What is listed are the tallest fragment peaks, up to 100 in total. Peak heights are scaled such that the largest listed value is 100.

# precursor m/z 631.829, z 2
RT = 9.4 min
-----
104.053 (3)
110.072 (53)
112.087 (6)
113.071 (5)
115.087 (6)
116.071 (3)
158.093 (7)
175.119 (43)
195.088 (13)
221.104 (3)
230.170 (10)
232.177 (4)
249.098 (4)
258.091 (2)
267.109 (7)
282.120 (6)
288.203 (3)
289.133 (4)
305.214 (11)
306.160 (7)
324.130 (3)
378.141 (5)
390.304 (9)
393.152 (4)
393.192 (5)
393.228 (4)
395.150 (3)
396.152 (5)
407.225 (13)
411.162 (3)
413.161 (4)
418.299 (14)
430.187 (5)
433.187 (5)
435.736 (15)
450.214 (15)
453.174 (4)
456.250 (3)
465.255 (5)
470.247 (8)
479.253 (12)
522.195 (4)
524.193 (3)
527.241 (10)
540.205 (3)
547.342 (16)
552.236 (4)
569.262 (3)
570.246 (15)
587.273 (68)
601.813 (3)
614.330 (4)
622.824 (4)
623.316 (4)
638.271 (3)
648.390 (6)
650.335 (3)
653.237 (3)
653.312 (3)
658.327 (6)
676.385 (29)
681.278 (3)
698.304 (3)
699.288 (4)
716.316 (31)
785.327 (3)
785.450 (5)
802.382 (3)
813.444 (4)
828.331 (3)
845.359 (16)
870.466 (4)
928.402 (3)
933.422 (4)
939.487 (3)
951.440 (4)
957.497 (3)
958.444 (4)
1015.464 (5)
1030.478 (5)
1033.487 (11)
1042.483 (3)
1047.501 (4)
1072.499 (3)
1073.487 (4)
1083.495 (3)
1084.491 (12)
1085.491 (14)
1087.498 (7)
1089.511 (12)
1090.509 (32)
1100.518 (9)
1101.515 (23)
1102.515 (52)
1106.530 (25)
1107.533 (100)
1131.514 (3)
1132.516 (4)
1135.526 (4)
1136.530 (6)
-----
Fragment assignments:
104.05,M immonium
110.07,H immonium
112.09,R-NH3 immonium
158.09,y1-NH3
175.12,y1
195.09,int HG
249.10,int EH-H2O
267.11,int EH
282.12,int HGS
289.13,y2-NH3
305.21,whole tag
306.16,y2
324.13,int EHG
378.14,int EEH-H2O
390.30,a1
393.19,y3
396.15,int EEH
407.23,b4++
411.16,int EHGS
413.16,int HGSM
418.30,b1
433.19,y4-NH3
435.74,b5++
450.21,y4
453.17,int EEHG
470.25,b6-H2O++
479.25,b6++
547.34,b2
569.26,y5-H2O
570.25,y5-NH3
587.27,y5
622.82,precursor-H2O++
623.32,precursor-NH3++
648.39,a3
676.39,b3
698.30,y6-H2O
699.29,y6-NH3
716.32,y6
785.45,a4
813.44,b4
828.33,y7-NH3
845.36,y7
870.47,b5
939.49,b6-H2O
957.50,b6
Peptide: [TMTpro]-IEEHGSMR, high
Modified residues: a TMTpro tag on the N-terminus
Intensity explained: 52%

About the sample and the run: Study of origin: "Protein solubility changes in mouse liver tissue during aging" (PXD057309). Origin (species): Mus musculus. The study examines how protein solubility changes in mouse liver with age, profiling soluble and insoluble (insolubilome) protein fractions. Liver tissue fractions from mice of different ages were TMT 18-plex labelled, pooled and fractionated, so each run holds all conditions. Experimental condition: run type: fraction series; material: liver; fraction: 15. Protease for the digest: trypsin. Instrument used: Orbitrap Exploris 480. Fragmentation used: HCD.